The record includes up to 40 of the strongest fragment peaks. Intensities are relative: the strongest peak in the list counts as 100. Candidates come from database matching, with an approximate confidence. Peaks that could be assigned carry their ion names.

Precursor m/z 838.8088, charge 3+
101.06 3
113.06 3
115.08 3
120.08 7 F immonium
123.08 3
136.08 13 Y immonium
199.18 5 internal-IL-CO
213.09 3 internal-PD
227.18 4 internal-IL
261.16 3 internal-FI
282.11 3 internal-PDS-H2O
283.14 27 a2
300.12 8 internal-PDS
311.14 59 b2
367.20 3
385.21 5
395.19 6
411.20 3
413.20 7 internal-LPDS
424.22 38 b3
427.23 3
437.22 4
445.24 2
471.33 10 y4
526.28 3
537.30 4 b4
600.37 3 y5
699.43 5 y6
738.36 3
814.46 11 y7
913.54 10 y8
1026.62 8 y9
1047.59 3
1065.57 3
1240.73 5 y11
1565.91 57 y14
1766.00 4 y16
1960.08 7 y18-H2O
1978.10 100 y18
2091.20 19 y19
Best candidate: YFILPDSLPLDTLLVDVEPKVK (firm)
Modified residues: none
Molecular formula: C120H192N24O34
Calculated monoisotopic mass: 2513.4033 Da
Bonds covered: 12 of 21
Organism: Homo sapiens
Precursor neutral mass: 2513.405 Da
Stretches of unproven order: Y1-F2, P5-D6, S7-L8, P9-D11, T12-L13, P19-K22

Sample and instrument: Organisms in this study: Homo sapiens and Mus musculus. Conditions of this sample: method: HCD, Orbitrap MS/MS peak list (MaxQuant). The proteins had been digested by trypsin. Note that fragments of known charge are reported as if singly charged.